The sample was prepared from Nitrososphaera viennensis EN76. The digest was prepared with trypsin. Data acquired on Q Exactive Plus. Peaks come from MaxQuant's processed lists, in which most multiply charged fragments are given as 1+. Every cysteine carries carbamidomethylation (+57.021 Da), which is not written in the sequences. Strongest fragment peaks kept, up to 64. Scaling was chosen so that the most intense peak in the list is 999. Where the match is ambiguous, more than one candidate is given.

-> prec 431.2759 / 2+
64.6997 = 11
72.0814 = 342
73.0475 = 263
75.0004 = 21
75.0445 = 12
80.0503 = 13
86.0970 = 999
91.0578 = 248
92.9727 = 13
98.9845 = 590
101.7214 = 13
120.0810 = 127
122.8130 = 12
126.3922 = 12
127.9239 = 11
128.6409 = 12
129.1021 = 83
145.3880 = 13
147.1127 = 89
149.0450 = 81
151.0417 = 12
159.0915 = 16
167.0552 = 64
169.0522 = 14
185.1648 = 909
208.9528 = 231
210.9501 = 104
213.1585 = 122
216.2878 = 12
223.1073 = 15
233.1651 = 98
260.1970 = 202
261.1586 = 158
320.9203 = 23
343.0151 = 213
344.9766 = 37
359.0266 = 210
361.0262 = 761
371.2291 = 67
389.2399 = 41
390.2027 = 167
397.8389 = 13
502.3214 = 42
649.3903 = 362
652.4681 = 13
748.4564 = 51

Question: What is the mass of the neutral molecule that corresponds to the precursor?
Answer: Using (m/z − 1.00728) × 2, the mass is 860.537 Da.

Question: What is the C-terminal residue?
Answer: That is lysine (K).

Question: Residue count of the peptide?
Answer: It contains 7 residues.

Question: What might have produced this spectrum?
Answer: LVFLEIK 99%

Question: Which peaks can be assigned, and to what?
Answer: 72.0814: immonium V, 86.0970: immonium L/I, 120.0810: immonium F, 129.1021: y1-H2O, 147.1127: y1, 185.1648: a2, 213.1585: b2, 233.1651: internal FL-CO, 260.1970: y2, 261.1586: internal FL, 371.2291: y3-H2O, 389.2399: y3, 390.2027: internal FLE, 502.3214: y4, 649.3903: y5, 748.4564: y6

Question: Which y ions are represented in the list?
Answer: y1, y2, y3, y4, y5 and y6.

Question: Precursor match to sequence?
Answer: By calculation the m/z is 431.2758, which means an error of +0.1 ppm.

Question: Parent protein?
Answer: Uncharacterized protein (NVIE_028990, A0A060HPW6), residues 145 to 151.